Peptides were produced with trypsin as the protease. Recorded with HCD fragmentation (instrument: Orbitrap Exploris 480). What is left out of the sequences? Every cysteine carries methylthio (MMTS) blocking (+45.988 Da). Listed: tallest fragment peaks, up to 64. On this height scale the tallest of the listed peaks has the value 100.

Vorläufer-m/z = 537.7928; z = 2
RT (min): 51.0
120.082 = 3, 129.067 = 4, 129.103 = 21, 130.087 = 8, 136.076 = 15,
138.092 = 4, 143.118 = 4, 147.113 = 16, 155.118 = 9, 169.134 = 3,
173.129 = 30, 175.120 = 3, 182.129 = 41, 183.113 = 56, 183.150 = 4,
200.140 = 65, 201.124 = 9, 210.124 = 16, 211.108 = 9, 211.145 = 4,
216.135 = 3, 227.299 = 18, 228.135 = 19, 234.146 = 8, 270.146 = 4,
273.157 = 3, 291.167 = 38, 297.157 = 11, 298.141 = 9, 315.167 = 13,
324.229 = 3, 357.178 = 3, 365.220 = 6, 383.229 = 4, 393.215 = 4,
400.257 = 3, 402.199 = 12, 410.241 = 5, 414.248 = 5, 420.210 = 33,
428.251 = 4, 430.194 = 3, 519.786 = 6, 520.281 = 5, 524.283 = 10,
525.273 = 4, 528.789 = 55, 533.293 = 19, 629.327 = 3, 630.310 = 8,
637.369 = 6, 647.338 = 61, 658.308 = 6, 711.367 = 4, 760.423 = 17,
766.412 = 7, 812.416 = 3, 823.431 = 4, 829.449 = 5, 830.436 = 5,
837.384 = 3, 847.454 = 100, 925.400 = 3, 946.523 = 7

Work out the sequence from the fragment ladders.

The precursor ion at m/z 537.7928 carries charge 2+, so its neutral mass is 1073.571 Da.

y ladder from the C-terminus, baseline water + proton = 19.018:
y1 147.113: +128.095 = K
y2 234.146: +87.033 = S
y3 291.167: +57.021 = G
y4 420.210: +129.043 = E
y5 533.293: +113.083 = L/I
y6 647.338: +114.045 = N
y7 760.423: +113.085 = L/I
y8 847.454: +87.031 = S
y9 946.523: +99.069 = V
From the last y ion to the whole peptide (MH+): 128.06 = Q

Series: b; read from: N-terminus; start: a proton (1.007):
b2 228.135: +227.128 = a gap consistent with A + R, or L/I + N, or Q + V
b3 315.167: +87.032 = S
b4 428.251: +113.084 = L/I

Matched to QVSLNIEGSK, 1073.572 Da calc. Telling L from I takes more than these masses.

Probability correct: 99%
Fragment matches: {"y1-H2O": 129.103, "y1-NH3": 130.087, "y1": 147.113, "SL-CO internal": 173.129, "SL-H2O internal": 183.113, "a2": 200.140, "SL internal": 201.124, "b2-H2O": 210.124, "b2-NH3": 211.108, "y2-H2O": 216.135, "b2": 228.135, "y2": 234.146, "y3-H2O": 273.157, "y3": 291.167, "b3-H2O": 297.157, "b3-NH3": 298.141, "b3": 315.167, "NIE internal": 357.178, "a4": 400.257, "y4-H2O": 402.199, "b4-H2O": 410.241, "y4": 420.210, "b4": 428.251, "b5-H2O": 524.283, "b5-NH3": 525.273, "parent-H2O^2": 528.789, "y5": 533.293, "y6-H2O": 629.327, "y6-NH3": 630.310, "b6-H2O": 637.369, "y6": 647.338, "y7": 760.423, "b7-H2O": 766.412, "b8-H2O": 823.431, "y8-H2O": 829.449, "y8-NH3": 830.436, "y8": 847.454, "y9": 946.523}